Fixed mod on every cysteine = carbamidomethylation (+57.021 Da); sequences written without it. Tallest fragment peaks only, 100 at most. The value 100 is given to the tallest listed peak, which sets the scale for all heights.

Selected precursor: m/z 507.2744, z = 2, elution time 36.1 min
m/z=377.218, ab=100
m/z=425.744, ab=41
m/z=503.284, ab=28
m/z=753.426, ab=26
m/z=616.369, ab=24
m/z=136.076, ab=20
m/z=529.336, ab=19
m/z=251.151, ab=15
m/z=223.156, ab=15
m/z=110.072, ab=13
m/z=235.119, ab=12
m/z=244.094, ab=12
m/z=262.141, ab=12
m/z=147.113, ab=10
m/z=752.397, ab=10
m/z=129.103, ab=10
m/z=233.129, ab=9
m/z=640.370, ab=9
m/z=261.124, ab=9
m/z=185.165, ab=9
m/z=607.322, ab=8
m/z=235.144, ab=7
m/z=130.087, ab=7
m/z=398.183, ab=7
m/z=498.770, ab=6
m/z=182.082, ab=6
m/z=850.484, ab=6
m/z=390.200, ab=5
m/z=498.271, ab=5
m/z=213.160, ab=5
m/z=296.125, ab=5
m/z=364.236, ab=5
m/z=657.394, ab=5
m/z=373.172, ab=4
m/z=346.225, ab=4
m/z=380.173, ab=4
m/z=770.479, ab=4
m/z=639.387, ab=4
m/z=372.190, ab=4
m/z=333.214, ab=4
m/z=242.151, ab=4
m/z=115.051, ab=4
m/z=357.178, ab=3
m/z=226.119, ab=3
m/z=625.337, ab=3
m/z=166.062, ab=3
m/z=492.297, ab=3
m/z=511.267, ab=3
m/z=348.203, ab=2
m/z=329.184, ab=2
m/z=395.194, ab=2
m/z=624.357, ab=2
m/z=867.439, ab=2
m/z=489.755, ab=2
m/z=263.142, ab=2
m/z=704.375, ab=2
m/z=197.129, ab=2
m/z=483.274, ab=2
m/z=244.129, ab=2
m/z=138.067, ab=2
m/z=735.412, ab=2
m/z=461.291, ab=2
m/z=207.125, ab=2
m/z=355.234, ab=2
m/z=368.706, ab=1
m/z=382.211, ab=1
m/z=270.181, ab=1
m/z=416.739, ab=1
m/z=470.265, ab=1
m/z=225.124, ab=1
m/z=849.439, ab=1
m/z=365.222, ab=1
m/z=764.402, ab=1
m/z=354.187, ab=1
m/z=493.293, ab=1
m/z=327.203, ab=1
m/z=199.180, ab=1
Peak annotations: 147.113 (y1) | 262.141 (y2) | 390.200 (y3) | 503.284 (y4) | 616.369 (y5) | 753.426 (y6) | 377.218 (y6++) | 850.484 (y7) | 425.744 (y7++) | 261.124 (b2) | 398.183 (b3) | 511.267 (b4) | 624.357 (b5) | 867.439 (b7) | 129.103 (y1-H2O) | 130.087 (y1-NH3) | 244.129 (y2-H2O) | 372.190 (y3-H2O) | 373.172 (y3-NH3) | 735.412 (y6-H2O) | 368.706 (y6-NH3++) | 416.739 (y7-H2O++) | 380.173 (b3-H2O) | 233.129 (a2) | 483.274 (a4) | 498.271 (parent-H2O++) | 207.125 (internal-PH-CO) | 223.156 (internal-HI-CO) | 235.119 (internal-PH) | 242.151 (internal-IQ) | 244.094 (internal-QD) | 251.151 (internal-HI) | 348.203 (internal-PHI) | 355.234 (internal-IIQ) | 357.178 (internal-IQD) | 364.236 (internal-HII) | 461.291 (internal-PHII) | 470.265 (internal-IIQD) | 492.297 (internal-HIIQ) | 704.375 (internal-PHIIQD) | 110.072 (immonium H) | 136.076 (immonium Y) | 498.770 (parent-H2O++ M+1)
Suggested sequence: YPHIIQDK - high
Mods: none
Elemental formula: C47H72N12O13
Monoisotopic mass: 1012.5342 Da
Precursor mass error: +0.1 ppm
Explained intensity: 77%
Taxon: Homo sapiens
Precursor neutral mass: 1012.534 Da
Residues whose order the peaks leave open: none

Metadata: Organism of origin: Homo sapiens. Fragmentation was done with HCD.